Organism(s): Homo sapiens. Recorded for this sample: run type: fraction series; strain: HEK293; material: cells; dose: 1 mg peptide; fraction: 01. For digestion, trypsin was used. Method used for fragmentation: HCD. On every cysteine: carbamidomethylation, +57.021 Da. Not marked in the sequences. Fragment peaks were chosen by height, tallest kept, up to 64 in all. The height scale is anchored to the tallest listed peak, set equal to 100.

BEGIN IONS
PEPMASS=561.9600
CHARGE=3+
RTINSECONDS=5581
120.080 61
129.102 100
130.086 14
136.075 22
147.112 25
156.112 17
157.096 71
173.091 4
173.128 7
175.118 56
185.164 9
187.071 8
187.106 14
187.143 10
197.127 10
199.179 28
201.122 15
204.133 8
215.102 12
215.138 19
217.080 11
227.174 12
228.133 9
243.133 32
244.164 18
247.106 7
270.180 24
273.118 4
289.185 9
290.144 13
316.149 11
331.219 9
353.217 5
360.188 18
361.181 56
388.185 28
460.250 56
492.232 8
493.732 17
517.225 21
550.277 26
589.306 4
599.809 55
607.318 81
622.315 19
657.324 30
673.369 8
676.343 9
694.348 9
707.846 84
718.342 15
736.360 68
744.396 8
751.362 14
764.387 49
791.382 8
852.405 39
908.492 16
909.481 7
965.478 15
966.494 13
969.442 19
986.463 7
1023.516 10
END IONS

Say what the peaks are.
a1 at 129.102, y12++ at 707.846, b1 at 157.096, y1 at 175.118, y10++ at 599.809, y13++ at 764.387, y11++ at 657.324, y9++ at 550.277, b2 at 270.180, y8-NH3 at 969.442, y8++ at 493.732, y5 at 718.342, int. TDV at 316.149, y2 at 331.219, y8 at 986.463, b3-H2O at 353.217, y4 at 589.306

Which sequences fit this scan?
(carb)-IITDVIGNPEEERR
Conf.: firm

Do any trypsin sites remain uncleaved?
1 left uncut: after R13.

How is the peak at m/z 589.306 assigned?
m/z: 589.306 | Ion: y4 | Description: the last 4 residues (EERR), charge 1+

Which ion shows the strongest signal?
m/z 129.102 is labelled a1, which refers to the first residue (I), charge 1+, minus CO.

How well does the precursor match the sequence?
-0.4 ppm, based on a calculated m/z of 561.9602.